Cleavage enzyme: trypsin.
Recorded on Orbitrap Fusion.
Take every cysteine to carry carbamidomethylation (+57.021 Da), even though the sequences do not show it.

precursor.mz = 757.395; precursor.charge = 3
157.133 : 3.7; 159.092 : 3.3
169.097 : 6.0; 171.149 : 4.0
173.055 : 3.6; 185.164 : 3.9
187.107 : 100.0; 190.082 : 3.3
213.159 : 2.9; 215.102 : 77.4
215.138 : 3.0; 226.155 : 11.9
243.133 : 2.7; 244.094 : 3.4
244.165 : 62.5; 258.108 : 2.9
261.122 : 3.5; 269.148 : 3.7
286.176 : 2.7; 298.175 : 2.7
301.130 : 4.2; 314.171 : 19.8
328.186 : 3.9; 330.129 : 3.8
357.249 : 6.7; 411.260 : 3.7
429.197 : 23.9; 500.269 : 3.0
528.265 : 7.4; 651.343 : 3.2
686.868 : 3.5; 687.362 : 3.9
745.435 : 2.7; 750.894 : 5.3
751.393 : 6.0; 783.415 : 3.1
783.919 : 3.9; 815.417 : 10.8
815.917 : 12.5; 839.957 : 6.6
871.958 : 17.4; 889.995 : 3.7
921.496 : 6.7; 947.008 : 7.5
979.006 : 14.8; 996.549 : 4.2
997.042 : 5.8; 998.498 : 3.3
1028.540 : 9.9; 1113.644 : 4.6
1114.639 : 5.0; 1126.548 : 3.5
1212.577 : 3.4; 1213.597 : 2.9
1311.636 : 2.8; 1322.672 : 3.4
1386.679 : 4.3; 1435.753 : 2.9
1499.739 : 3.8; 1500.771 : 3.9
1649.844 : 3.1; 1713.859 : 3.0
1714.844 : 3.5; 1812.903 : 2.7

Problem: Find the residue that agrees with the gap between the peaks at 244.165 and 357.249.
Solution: The two peaks differ by 113.084; this matches leucine or isoleucine (L/I), residue mass 113.084.

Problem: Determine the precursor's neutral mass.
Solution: 2269.163 Da [(m/z − 1.00728) × 3].

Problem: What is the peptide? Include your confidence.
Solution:
* DVVDVLEQAGDRLDQIM[+15.9949]IPK, 99%

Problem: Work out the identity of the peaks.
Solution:
173.055  int GD
185.164  int VL-CO
187.107  a2
213.159  int VL
215.102  b2
215.138  int LE-CO
226.155  y2-H2O
243.133  int LE
244.094  int DQ
244.165  y2
258.108  int EQ
286.176  a3
314.171  b3
328.186  int DVL
357.249  y3
429.197  b4
500.269  a5
528.265  b5
651.343  y11++
686.868  y12++
750.894  y13++
751.393  prec-H2O+++
783.415  y14-CH4SO++
783.919  y14-CH4SO++ isotope
815.417  y14++
815.917  y14++ isotope
839.957  y15-CH4SO++
871.958  y15++
921.496  y16++
947.008  y17-CH4SO++
979.006  y17++
1028.540  y18++
1500.771  y13

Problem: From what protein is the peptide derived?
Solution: L-malyl-CoA/beta-methylmalyl-CoA lyase (mclA, Q5LMF5, Ruegeria pomeroyi), residues 88 to 107.

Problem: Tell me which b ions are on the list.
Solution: b2, b3, b4 and b5.

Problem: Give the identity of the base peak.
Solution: m/z 187.107 is due to a2, that is, the first 2 residues (DV), charge 1+, minus CO.